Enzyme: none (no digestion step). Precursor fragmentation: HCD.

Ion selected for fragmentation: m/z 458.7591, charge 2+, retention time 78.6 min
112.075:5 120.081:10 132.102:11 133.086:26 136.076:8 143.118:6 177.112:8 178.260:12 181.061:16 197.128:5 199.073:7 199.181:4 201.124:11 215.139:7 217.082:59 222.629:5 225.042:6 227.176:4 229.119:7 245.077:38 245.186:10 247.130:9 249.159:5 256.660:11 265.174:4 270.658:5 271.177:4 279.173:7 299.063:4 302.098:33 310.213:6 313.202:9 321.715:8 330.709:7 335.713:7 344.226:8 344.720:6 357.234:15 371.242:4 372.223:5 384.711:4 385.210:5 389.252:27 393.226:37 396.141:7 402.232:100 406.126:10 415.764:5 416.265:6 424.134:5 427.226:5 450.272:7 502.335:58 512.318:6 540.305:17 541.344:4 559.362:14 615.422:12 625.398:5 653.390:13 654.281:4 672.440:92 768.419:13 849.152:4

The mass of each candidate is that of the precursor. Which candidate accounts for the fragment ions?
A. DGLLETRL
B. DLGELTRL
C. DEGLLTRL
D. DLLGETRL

(C)

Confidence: 99%
Ion assignments:
| m/z | ion |
|---|---|
| 132.102 | y1 |
| 217.082 | a2 |
| 245.077 | b2 |
| 271.177 | y2-NH3 |
| 302.098 | b3 |
| 371.242 | y3-H2O |
| 372.223 | y3-NH3 |
| 389.252 | y3 |
| 502.335 | y4 |
| 615.422 | y5 |
| 672.440 | y6 |